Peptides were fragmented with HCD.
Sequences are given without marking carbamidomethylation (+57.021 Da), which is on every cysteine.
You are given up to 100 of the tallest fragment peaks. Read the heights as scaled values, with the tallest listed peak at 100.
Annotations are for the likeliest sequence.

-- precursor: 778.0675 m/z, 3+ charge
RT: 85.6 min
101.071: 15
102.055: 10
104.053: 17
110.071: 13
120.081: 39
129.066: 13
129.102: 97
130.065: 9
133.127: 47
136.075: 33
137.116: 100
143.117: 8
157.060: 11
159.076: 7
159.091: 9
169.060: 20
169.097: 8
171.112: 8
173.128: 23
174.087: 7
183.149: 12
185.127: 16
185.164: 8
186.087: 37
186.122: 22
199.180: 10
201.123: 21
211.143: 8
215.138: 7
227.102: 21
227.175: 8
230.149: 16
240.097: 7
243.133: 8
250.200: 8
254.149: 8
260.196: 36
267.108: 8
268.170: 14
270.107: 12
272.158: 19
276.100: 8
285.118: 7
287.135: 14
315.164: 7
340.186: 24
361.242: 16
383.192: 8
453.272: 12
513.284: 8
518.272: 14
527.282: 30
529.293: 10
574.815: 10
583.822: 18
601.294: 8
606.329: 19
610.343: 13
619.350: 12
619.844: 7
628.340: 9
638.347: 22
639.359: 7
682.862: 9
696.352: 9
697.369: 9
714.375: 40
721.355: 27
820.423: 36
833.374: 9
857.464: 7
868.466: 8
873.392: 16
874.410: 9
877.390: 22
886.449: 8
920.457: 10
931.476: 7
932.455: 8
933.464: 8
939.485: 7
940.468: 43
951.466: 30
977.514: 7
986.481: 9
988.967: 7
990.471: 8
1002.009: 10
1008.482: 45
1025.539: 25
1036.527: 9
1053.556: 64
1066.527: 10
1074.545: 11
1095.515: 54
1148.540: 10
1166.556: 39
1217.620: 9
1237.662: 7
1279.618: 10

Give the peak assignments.
101.071	imm. Q
102.055	imm. E
104.053	imm. M
159.076	internal AS
169.060	b2-NH3
183.149	internal IP-CO
185.127	internal LA
186.087	b2
186.122	internal GK
199.180	internal LL-CO
211.143	internal IP
215.138	internal EL-CO
227.102	internal PE
227.175	internal LL
230.149	internal TK
243.133	internal EL
254.149	internal LAS-H2O
260.196	y2
270.107	b3-NH3
272.158	internal LAS
276.100	internal SGM
287.135	b3
315.164	internal EGK
340.186	internal IPE
361.242	y3
453.272	internal IPEL
518.272	b10-H2O^2
527.282	b10^2
574.815	b11-H2O^2
583.822	b11^2
601.294	b6
606.329	y5
610.343	b12-H2O^2
619.350	b12^2
682.862	b14-NH3^2
714.375	b7
721.355	y6
820.423	y7
933.464	y8-H2O
940.468	b9
951.466	y8
986.481	b19^2
990.471	y9-H2O
1008.482	y9
1036.527	b10-NH3
1053.556	b10
1095.515	y10
1148.540	y11-H2O
1166.556	y11
1237.662	b12
1279.618	y12

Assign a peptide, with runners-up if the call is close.
1. GQTEGKIPELLASGMVDNMTKL, confident

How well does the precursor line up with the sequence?
Error -0.3 ppm vs. calculated m/z 778.0677.